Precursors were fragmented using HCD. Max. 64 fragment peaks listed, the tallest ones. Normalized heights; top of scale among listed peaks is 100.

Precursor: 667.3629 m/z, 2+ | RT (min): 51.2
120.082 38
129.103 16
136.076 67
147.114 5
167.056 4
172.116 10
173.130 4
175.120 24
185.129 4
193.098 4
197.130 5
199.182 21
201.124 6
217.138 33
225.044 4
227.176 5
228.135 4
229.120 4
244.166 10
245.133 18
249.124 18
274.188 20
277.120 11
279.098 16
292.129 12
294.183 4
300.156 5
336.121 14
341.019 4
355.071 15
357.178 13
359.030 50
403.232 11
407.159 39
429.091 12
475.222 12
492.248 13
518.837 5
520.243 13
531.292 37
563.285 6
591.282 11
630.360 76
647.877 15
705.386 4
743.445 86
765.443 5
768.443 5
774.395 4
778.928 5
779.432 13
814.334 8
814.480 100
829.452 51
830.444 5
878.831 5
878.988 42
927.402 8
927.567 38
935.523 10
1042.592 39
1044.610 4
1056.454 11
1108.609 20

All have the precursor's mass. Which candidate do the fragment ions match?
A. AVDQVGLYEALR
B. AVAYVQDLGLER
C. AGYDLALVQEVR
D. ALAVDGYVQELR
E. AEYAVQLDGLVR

C
How many b and y ions match? 1 for A, 2 for B, 13 for C, 2 for D and 2 for E.

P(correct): 99%
Peaks accounted for: 136.076 = immonium Y; 175.120 = y1; 185.129 = internal LA; 201.124 = internal DL-CO; 228.135 = internal VQ; 229.120 = internal DL; 274.188 = y2; 279.098 = internal YD; 292.129 = b3; 300.156 = internal DLA; 336.121 = internal GYD; 357.178 = internal VQE; 403.232 = y3; 407.159 = b4; 492.248 = a5; 520.243 = b5; 531.292 = y4; 563.285 = a6; 591.282 = b6; 630.360 = y5; 743.445 = y6; 814.480 = y7; 927.567 = y8; 1042.592 = y9